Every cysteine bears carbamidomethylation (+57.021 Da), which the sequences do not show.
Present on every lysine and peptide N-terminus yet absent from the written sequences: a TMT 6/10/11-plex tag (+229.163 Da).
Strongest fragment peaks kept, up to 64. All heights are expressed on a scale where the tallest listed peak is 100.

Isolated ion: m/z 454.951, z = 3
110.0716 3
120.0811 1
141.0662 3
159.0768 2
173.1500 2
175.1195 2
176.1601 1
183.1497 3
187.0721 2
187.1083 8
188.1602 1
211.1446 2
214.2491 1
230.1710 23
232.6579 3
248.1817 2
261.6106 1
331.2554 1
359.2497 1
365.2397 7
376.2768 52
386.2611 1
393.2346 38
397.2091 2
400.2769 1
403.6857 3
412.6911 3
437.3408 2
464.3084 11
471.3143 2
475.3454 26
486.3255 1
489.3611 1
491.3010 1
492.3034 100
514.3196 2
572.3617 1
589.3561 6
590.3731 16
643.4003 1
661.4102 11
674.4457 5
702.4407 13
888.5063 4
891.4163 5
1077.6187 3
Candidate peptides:
1) YVPLADVK - very high
Molecular formula: C59[13C]8H109N11[15N]2O16
Intensity explained: 86%
Bonds covered: 7 of 7
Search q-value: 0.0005
From protein: Lamina-associated polypeptide 2, isoforms beta/gamma (TMPO, P42167)
Protein positions: 394-401
Precursor neutral mass: 1361.831 Da
Order not fixed by the main ion series: none
Ions assigned: 492.30: b2; 376.28: y1; 393.23: b1; 475.35: y2; 230.17: whole tag; 590.37: y3; 702.44: b4; 464.31: a2; 661.41: y4; 365.24: a1; 589.36: b3; 674.45: a4; 888.51: b6; 183.15: int PL-CO; 159.08: int AD-CO; 187.07: int AD; 211.14: int PL; 397.21: int PLAD; 643.40: y4-H2O; 359.25: y1-NH3; 572.36: y3-H2O

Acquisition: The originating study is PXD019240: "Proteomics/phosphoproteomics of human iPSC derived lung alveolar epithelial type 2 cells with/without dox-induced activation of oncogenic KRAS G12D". Species of origin: Homo sapiens. The sample: strain: iPSC line with NKX2-1 GFP and SFTPC tdTomato reporters; material: iPSC-derived alveolar epithelial type 2 cells; genotype: doxycycline-inducible KRAS G12D in AAVS1; extract: whole proteome; tmt mix: doxycycline vs vehicle. The proteins had been digested by trypsin. Analysis was carried out on Q Exactive HF-X. Where isotope peaks gave a fragment's charge, it was converted to its singly charged m/z.